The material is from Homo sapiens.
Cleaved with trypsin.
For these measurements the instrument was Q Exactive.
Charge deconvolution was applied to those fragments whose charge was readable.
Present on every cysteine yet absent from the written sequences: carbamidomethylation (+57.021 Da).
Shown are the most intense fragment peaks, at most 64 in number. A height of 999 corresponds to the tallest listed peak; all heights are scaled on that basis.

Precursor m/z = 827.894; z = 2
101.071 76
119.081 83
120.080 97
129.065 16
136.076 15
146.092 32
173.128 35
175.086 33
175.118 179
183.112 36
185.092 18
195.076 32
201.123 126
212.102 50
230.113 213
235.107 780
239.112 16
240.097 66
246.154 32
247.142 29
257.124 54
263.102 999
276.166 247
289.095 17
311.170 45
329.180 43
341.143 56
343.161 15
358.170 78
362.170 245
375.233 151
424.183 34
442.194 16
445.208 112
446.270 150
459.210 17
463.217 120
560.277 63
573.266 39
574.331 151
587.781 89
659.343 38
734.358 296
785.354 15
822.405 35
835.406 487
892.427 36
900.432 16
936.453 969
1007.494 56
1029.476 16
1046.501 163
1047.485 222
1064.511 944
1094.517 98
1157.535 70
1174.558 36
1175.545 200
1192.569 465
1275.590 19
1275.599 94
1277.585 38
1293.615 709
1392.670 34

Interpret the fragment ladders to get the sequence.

For precursor m/z 827.894 and charge 2+: neutral mass 1653.773 Da.

The y series is read from the C-terminus and starts from water plus a proton (19.018):
y1 175.118: +156.100 = R
y2 276.166: +101.048 = T
y3 375.233: +99.067 = V
y4 446.270: +71.037 = A
y5 574.331: +128.061 = Q
y6 734.358: +160.027 = C(+57.02)
y7 835.406: +101.048 = T
y8 936.453: +101.047 = T
y9 1064.511: +128.058 = Q
y10 1192.569: +128.058 = Q
y11 1293.615: +101.046 = T
MH+ - last y ion: 361.17 = a gap, left open

b series (read from the N-terminus; start 1.007, a proton):
b2 263.102: +262.095 = a gap that fits D + F, or M + M (order open)
b3 362.170: +99.068 = V
b4 463.217: +101.047 = T

Reading, N- to C-terminus: <262.095>VTQQTTCQAVTR (unresolved stretches are given as masses).

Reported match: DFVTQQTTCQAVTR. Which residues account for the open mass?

- DF: calculated 262.095, observed 262.095
Calculated mass 1653.778 Da; observed 1653.773 Da.

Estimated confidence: 0.99
Annotated peaks:
| m/z | ion |
|---|---|
| 175.12 | y1 |
| 276.17 | y2 |
| 375.23 | y3 |
| 446.27 | y4 |
| 574.33 | y5 |
| 734.36 | y6 |
| 835.41 | y7 |
| 936.45 | y8 |
| 1064.51 | y9 |
| 1192.57 | y10 |
| 1293.62 | y11 |
| 263.10 | b2 |
| 362.17 | b3 |
| 463.22 | b4 |
| 1046.50 | y9-H2O |
| 1047.49 | y9-NH3 |
| 1174.56 | y10-H2O |
| 1175.55 | y10-NH3 |
| 587.78 | y10-H2O^2 |
| 1275.60 | y11-H2O |
| 445.21 | b4-H2O |
| 573.27 | b5-H2O |
| 235.11 | a2 |
| 173.13 | VT-CO internal |
| 183.11 | VT-H2O internal |
| 201.12 | VT internal |
| 212.10 | TQ-H2O internal |
| 230.11 | TQ internal |
| 247.14 | FV internal |
| 257.12 | QQ internal |
| 289.10 | CQ internal |
| 311.17 | VTQ-H2O internal |
| 329.18 | VTQ internal |
| 358.17 | TQQ internal |
| 101.07 | imm. Q |
| 120.08 | imm. F |